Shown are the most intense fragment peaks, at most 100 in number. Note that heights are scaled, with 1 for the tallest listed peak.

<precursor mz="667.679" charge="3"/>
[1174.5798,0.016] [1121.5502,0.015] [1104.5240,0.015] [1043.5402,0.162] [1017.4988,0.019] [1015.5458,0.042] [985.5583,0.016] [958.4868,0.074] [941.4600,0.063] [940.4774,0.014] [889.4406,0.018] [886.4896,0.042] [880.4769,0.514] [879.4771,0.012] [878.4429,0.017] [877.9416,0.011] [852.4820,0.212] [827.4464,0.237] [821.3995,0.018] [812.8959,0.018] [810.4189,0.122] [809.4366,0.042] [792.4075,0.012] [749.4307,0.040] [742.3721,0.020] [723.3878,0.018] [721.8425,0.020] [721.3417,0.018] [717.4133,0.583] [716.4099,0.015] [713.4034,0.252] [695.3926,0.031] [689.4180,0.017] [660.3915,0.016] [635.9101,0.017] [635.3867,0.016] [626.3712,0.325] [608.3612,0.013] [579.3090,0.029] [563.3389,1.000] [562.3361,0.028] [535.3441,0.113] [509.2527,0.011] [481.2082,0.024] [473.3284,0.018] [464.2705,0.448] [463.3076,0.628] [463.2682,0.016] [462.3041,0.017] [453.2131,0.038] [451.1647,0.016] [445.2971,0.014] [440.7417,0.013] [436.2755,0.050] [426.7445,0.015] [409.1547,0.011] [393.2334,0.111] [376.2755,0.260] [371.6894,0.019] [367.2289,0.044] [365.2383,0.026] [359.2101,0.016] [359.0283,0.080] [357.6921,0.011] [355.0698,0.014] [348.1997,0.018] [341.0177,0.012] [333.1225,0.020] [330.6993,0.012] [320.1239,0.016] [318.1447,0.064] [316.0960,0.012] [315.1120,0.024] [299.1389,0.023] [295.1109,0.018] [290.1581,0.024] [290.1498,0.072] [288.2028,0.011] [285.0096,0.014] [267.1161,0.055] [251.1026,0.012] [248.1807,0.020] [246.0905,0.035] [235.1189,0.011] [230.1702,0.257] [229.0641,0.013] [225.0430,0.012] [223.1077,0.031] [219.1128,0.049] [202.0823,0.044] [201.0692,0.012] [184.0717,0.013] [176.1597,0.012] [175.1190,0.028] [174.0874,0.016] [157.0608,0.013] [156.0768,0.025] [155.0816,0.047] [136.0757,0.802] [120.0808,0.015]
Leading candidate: (+229.16)-YAVPGYYMNSYSK(+229.16)
Estimated confidence: near certain
Modifications: a TMT 6/10/11-plex tag on the N-terminus and a TMT 6/10/11-plex tag on K13 | Elemental formula: C88[13C]8H139N17[15N]2O25S | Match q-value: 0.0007 | Taxon: Drosophila melanogaster | Precursor neutral mass: 2000.015 Da | Order not shown by the fragments: none
Fragment assignments:
136.0757  Imm-Y
155.0816  PG internal
174.0874  NS-CO internal
184.0717  NS-H2O internal
202.0823  NS internal
223.1077  SY-CO internal
230.1702  whole tag
246.0905  MN internal
251.1026  SY internal
267.1161  YM-CO internal
295.1109  YM internal
315.1120  MNS-H2O internal
318.1447  PGY internal
333.1225  MNS internal
348.1997  y_4-H2O^2+
365.2383  a_1
376.2755  y_1
393.2334  b_1
409.1547  YMN internal
436.2755  a_2
445.2971  y_2-H2O
463.3076  y_2
464.2705  b_2
481.2082  PGYY internal
535.3441  a_3
563.3389  b_3
608.3612  y_3-H2O
626.3712  y_3
660.3915  b_4
689.4180  a_5
695.3926  y_4-H2O
713.4034  y_4
717.4133  b_5
809.4366  y_5-H2O
810.4189  y_5-NH3
827.4464  y_5
852.4820  a_6
880.4769  b_6
940.4774  y_6-H2O
941.4600  y_6-NH3
958.4868  y_6
1015.5458  a_7
1043.5402  b_7
1104.5240  y_7-NH3
1121.5502  y_7
1174.5798  b_8

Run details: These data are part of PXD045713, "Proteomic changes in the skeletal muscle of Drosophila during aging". Sample source (organism): Drosophila melanogaster. The sample: run type: fraction series; strain: w1118; material: thorax (skeletal muscle), male; mixed conditions: age 1 week and 8 weeks; fraction: 7. Enzymatic digestion was performed using trypsin. The peptide ions were fragmented by HCD; the mass spectrometer was Orbitrap Fusion.